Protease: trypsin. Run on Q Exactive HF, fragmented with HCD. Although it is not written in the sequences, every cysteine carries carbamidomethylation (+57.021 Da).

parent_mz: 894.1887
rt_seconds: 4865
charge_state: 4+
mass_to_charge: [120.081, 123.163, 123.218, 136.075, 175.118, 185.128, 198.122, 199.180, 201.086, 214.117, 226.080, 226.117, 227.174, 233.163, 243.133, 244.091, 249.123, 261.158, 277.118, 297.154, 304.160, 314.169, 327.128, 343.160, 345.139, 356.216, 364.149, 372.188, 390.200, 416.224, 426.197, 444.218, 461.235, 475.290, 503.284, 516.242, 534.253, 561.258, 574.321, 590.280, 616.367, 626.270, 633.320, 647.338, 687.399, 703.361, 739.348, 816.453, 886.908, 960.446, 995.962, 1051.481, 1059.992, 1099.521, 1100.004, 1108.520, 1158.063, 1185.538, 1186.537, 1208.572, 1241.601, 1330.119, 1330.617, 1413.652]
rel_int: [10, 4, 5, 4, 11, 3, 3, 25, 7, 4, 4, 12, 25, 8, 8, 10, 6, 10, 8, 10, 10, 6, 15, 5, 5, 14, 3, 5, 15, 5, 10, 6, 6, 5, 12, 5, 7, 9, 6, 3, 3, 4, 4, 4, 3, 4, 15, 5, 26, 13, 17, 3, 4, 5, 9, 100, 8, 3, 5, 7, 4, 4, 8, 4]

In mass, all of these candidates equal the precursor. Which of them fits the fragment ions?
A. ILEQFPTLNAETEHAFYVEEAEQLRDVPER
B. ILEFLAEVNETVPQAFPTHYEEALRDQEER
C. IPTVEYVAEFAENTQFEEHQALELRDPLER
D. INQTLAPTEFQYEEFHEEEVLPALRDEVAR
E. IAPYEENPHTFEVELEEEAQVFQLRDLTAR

Final answer: B, ILEFLAEVNETVPQAFPTHYEEALRDQEER. b and y ion matches: 4 for A, 18 for B, 3 for C, 1 for D and 3 for E.

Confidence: very high, 99%
Labelled peaks:
120.081,imm F
136.075,imm Y
175.118,y(1)
185.128,int LA
198.122,int PQ-28
199.180,a(2)
201.086,int AE
214.117,int VN
226.080,int NE-18
226.117,int PQ
227.174,b(2)
233.163,int FL-28
243.133,int LE
244.091,int NE
249.123,int EF-28
261.158,int FL
277.118,int EF
297.154,int PQA
304.160,y(2)
314.169,int LAE
327.128,int NET-18
343.160,int EVN
345.139,int NET
356.216,b(3)
372.188,int LEF-18
390.200,int LEF
461.235,int EFLA
475.290,a(4)
503.284,b(4)
561.258,y(4)
616.367,b(5)
687.399,b(6)
739.348,y(18)^3
816.453,b(7)
886.908,y(14)^2
960.446,y(15)^2
995.962,y(16)^2
1051.481,y(17)-17^2
1059.992,y(17)^2
1099.521,y(18)-18^2
1100.004,y(18)-17^2
1108.520,y(18)^2
1158.063,y(19)^2
1208.572,y(20)^2
1330.119,y(22)^2
1330.617,y(22)^2 M+1